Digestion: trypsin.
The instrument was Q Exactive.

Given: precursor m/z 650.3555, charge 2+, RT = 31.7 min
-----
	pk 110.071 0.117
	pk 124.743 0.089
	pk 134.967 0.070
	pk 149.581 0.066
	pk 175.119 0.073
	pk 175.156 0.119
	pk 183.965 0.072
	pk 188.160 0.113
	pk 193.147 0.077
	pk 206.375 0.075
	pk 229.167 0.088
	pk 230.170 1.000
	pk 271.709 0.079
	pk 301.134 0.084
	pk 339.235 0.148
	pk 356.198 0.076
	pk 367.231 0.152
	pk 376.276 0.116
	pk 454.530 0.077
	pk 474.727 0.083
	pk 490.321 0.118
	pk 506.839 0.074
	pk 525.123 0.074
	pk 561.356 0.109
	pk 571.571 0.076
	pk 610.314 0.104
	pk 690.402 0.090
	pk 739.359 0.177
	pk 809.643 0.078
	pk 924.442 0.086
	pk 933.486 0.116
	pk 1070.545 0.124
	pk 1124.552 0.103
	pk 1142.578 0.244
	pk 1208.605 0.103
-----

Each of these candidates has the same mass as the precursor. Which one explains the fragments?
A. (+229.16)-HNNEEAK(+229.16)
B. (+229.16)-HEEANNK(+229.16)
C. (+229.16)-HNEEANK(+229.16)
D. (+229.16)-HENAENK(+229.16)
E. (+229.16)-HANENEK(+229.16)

Selected: C, (+229.16)-HNEEANK(+229.16). The number of matched b and y ions is 4 for A, 5 for B, 9 for C, 7 for D and 4 for E.

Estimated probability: 0.99
Peak identities: [(110.07, "imm(H)"), (230.17, "whole tag"), (339.24, "a1"), (367.23, "b1"), (376.28, "y1"), (490.32, "y2"), (561.36, "y3"), (610.31, "b3"), (690.40, "y4"), (739.36, "b4"), (924.44, "b6"), (933.49, "y6")]